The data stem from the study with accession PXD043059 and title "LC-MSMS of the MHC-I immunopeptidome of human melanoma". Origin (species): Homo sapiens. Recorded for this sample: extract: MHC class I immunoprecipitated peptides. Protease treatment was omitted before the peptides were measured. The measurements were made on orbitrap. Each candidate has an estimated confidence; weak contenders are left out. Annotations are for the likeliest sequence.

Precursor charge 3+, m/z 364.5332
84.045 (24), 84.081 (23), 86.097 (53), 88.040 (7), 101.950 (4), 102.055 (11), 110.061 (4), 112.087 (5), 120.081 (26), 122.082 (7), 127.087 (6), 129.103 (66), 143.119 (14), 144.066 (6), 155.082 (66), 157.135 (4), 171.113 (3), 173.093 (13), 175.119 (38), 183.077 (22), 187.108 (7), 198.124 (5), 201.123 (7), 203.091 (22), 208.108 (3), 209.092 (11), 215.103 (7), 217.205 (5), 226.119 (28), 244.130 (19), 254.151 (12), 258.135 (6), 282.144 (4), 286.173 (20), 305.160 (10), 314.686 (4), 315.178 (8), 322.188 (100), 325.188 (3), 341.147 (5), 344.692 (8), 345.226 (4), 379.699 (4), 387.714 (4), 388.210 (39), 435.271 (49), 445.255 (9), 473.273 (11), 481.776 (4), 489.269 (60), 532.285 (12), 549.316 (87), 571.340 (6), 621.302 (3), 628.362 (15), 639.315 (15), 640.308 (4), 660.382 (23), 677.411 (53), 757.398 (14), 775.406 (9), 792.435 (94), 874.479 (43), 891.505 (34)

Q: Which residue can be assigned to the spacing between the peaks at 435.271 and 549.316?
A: Between the peaks lies a gap of 114.045, matching asparagine (N), for which the residue mass is 114.043.

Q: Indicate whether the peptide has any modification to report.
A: Nope.

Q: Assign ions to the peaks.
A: 175.12 is y1, 322.19 is y2, 435.27 is y3, 549.32 is y4, 677.41 is y5, 792.44 is y6, 891.51 is y7, 481.78 is y8^2, 305.16 is y2-17, 532.29 is y4-17, 660.38 is y5-17, 775.41 is y6-17, 387.71 is y6-18^2, 388.21 is y6-17^2, 874.48 is y7-17, 183.08 is b2-18, 282.14 is b3-18, 639.32 is b6-18, 102.06 is a1, 173.09 is a2, 143.12 is internal AV-28, 171.11 is internal AV, 187.11 is internal VD-28, 215.10 is internal VD, 244.13 is internal DK, 84.05 is immonium E-18, 84.08 is immonium K-17, 86.10 is immonium L/I, 88.04 is immonium D, 112.09 is immonium R-17, 120.08 is immonium F

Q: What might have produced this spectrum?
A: EAVDKNIFR
Reliability: 99%
Other possibilities: none